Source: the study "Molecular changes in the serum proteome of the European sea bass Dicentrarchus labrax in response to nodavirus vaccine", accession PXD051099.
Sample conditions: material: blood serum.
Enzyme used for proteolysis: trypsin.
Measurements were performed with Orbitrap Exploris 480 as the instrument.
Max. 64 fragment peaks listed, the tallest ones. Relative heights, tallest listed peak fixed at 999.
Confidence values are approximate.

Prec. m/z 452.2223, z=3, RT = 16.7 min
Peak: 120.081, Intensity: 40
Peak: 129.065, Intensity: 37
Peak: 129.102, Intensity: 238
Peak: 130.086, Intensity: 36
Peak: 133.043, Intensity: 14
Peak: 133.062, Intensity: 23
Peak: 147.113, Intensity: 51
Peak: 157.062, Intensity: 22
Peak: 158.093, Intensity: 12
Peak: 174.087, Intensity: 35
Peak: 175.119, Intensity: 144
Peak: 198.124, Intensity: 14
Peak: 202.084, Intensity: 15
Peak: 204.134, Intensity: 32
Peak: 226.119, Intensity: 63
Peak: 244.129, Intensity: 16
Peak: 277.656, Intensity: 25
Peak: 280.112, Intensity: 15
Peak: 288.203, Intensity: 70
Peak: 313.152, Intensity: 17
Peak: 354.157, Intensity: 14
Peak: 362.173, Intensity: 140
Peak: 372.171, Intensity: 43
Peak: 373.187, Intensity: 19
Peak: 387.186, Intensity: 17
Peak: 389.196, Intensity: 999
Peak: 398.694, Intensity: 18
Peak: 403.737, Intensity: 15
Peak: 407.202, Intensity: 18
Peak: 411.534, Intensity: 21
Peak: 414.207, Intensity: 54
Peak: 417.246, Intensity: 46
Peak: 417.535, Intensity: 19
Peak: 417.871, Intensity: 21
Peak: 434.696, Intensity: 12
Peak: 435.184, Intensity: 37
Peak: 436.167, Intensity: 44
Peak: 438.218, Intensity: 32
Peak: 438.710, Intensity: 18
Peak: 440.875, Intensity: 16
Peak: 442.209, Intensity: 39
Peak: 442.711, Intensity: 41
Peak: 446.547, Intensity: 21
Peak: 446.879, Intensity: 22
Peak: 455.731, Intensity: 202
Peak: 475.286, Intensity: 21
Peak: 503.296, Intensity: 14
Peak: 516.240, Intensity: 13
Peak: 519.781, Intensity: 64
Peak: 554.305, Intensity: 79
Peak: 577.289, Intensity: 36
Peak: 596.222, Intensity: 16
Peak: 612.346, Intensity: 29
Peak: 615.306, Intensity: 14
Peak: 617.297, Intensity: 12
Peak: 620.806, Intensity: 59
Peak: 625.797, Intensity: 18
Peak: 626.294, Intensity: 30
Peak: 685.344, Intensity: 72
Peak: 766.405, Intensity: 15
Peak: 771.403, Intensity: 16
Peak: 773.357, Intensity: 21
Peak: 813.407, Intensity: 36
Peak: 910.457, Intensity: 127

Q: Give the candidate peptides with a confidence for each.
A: NSDKPQMHELR - 99%

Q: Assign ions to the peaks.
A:
  158.09 y1-17
  174.09 a2
  175.12 y1
  202.08 b2
  277.66 y4^2
  288.20 y2
  398.69 y6-17^2
  407.20 y6^2
  414.21 y10^3
  417.25 y3
  446.55 p-17^3
  446.88 p-17^3 isotope
  455.73 y7^2
  519.78 y8^2
  554.31 y4
  577.29 y9^2
  620.81 y10^2
  685.34 y5
  813.41 y6
  910.46 y7